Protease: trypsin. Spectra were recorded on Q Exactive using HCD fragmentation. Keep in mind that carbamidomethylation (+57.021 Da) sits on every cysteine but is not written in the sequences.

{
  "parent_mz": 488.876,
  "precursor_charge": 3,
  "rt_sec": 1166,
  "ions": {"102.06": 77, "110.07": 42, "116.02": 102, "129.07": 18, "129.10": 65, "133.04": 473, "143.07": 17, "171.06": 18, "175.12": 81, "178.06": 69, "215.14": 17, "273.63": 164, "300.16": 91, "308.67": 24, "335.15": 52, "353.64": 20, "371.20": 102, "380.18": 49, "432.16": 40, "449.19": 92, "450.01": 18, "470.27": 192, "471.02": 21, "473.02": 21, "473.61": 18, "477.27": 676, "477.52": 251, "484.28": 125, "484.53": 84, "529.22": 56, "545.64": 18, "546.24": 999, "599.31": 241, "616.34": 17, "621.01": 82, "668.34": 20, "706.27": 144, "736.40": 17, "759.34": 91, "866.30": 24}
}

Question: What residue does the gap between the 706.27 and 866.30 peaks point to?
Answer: Spacing 160.03 -> cysteine (C) with carbamidomethylation, residue mass 160.03.

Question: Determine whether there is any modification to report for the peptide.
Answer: Yes. Modification list: a diglycine remnant of ubiquitin on K1.

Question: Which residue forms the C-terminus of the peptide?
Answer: Arginine (R)

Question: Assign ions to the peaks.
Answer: 102.06 = E immonium; 129.07 = internal-GA; 133.04 = C(cam) immonium; 175.12 = y1; 273.63 = y4(2+); 335.15 = y2; 353.64 = y5(2+); 371.20 = b3; 380.18 = b6(2+); 432.16 = y3-NH3; 449.19 = y3; 470.27 = b4; 529.22 = y4-NH3; 546.24 = y4; 599.31 = b5; 706.27 = y5; 759.34 = b6; 866.30 = y6

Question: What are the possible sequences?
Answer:
1. K[GG]GAVECCPNCR: 99%